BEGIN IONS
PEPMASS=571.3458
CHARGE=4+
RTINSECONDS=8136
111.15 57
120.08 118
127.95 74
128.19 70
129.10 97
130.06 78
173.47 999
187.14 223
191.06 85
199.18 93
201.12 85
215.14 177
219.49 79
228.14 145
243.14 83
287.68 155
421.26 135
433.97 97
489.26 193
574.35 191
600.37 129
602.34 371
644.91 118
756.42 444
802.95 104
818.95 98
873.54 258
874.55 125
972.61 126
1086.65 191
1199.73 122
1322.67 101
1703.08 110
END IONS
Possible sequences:
- AFRNIPGITLLNVSK[Carboxymethyl]LNILK [very weak]
Measured neutral mass: 2281.354 Da
Annotation:
756.42 b7
602.34 b5
873.54 y7
187.14 y3 2+
489.26 b4
574.35 a5
1086.65 y9
600.37 y10 2+
972.61 y8
1199.73 y10
120.08 imm F
129.10 y1-H2O

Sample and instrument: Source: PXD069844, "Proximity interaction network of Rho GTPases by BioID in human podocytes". The sample originates from Homo sapiens. Doxycycline-induced BirA-Rho GTPase, 50 uM biotin 16 h, RIPA lysis, streptavidin pulldown, gel stacking band, trypsin digestion, nanoLC 3 h gradient, Orbitrap Fusion HCD, Mascot search. Recorded for this sample: material: immortalized podocytes, streptavidin pulldown. Enzyme: trypsin. Acquired on Orbitrap Fusion.